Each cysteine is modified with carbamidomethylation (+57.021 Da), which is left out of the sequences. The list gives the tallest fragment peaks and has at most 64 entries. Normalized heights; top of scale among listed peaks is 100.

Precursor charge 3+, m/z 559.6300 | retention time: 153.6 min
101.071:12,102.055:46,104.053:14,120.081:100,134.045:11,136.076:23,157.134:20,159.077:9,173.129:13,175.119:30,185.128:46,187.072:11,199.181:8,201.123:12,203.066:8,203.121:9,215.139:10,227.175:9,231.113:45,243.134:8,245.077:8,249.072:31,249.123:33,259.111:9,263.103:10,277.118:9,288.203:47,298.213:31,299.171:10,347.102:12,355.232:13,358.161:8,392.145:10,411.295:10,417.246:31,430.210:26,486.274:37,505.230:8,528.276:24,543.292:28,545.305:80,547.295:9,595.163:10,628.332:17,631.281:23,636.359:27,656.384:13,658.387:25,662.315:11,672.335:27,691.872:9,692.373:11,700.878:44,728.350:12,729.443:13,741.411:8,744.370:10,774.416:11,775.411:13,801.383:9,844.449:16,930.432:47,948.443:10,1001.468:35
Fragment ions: y1 at 175.12, y2 at 288.20, y3 at 417.25, y4 at 545.31, y5 at 658.39, y7 at 844.45, y11(2+) at 636.36, y12(2+) at 700.88, y13(2+) at 774.42, b2 at 277.12, b8 at 948.44, y4-NH3 at 528.28, y12-H2O(2+) at 691.87, b2-H2O at 259.11, b5-H2O at 631.28, b6-H2O at 744.37, b8-H2O at 930.43, b9-H2O at 1001.47, a1 at 102.06, a2 at 249.12, internal LA-CO at 157.13, internal AD-CO at 159.08, internal LA at 185.13, internal AD at 187.07, internal EL-CO at 215.14, internal EL at 243.13, imm(Q) at 101.07, imm(F) at 120.08, y12-H2O(2+) M+1 at 692.37
Best match: EFESRLADALQELR
Confidence: 0.90
Theoretical neutral mass: 1675.8529 Da | Intensity explained: 59% | Source protein: Prelamin-A/C (LMNA, P02545) | Order taken from the database: S4-A7

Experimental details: Material from Homo sapiens was analysed. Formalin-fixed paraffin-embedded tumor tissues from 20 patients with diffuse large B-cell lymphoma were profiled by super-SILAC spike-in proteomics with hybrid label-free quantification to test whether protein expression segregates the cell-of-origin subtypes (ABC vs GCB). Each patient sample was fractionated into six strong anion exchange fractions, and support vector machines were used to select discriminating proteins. Experimental condition: material: formalin-fixed paraffin-embedded tumor tissue; clinical group: diffuse large B-cell lymphoma; mixed: patient tumor and super-SILAC cell line standard; extract: tryptic peptides, strong anion exchange fractionation. Protease: trypsin. Precursors were fragmented using HCD.